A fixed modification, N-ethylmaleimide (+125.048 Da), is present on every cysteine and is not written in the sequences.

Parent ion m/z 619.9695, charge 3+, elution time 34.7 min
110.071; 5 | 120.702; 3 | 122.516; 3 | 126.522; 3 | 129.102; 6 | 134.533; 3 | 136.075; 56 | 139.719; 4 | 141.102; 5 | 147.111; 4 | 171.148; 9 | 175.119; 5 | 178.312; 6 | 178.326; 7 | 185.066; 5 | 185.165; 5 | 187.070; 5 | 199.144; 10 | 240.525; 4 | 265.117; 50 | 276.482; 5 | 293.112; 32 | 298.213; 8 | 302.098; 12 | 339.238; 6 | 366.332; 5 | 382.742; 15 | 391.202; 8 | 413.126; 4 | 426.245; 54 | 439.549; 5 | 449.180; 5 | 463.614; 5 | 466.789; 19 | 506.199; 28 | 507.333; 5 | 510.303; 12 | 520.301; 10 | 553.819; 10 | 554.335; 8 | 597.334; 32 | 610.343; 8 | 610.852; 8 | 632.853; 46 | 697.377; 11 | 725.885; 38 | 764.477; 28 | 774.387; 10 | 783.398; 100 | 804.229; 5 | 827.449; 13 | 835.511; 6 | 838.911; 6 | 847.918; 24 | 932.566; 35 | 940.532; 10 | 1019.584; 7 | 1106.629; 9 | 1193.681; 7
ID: YEDGEASSSPAPIKPPGR, probability 0.99
PTMs: none
Elemental formula: C80H124N22O29
Mass error: -2.0 ppm
Matched intensity: 73%
Bonds covered: 14 of 17
Residues the ladder does not order: P12-I13, P15-G17
Peak labels: 136.075 imm Y, 175.119 y1, 187.070 int GE, 265.117 a2, 293.112 b2, 302.098 int EDG, 339.238 int PIK, 382.742 y7^2, 426.245 y4, 466.789 y9^2, 510.303 y10^2, 553.819 y11^2, 554.335 y5, 597.334 y12^2, 632.853 y13^2, 697.377 y14^2, 725.885 y15^2, 764.477 y7, 774.387 y16-H2O^2, 783.398 y16^2, 835.511 y8, 838.911 y17-H2O^2, 847.918 y17^2, 932.566 y9, 1106.629 y11

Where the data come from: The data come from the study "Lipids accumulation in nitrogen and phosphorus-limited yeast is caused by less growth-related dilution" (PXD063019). The study's record names Yarrowia lipolytica and Rhodotorula toruloides. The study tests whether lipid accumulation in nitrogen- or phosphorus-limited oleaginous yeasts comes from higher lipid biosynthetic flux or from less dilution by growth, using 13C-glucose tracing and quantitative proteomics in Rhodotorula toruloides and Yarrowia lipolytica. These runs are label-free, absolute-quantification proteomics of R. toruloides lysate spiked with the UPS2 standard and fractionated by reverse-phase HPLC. Sample conditions: strain: IFO0880; material: cells; method: label-free data-dependent acquisition, Orbitrap Fusion Lumos. Proteolytic enzyme: trypsin. MS2 fragmentation method: HCD.